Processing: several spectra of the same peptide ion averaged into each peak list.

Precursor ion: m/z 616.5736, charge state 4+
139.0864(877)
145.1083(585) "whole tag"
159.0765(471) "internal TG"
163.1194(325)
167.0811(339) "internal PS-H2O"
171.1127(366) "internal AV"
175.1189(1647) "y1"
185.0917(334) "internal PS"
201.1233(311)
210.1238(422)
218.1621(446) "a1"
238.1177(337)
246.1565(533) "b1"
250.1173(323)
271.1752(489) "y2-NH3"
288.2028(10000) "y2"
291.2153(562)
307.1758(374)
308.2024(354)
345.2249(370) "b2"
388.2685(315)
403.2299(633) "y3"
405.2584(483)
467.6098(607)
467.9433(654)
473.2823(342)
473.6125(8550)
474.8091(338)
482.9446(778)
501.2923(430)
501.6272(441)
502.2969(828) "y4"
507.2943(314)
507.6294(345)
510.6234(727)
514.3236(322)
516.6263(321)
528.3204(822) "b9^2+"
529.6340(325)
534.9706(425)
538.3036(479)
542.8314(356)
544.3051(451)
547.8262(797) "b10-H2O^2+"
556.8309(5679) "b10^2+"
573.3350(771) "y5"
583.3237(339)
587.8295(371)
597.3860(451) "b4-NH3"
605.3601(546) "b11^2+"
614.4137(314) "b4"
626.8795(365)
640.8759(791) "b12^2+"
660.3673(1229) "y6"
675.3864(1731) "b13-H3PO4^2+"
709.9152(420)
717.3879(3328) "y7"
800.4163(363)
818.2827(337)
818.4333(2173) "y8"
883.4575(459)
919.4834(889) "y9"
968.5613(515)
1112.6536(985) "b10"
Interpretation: [iTRAQ4plex]-TVIRLPSGSGPAS[Phospho]PTTGSAVDIR [very strong]
Mods: an iTRAQ 4-plex tag on the N-terminus and phosphorylation on S13
Molecular formula: C99[13C]3H176N30[15N]O37P
Monoisotopic mass: 2462.2652 Da
Explained intensity: 61%
Cleavages seen: 16 of 22

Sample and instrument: The sample derives from Mus musculus. Fragmentation by HCD.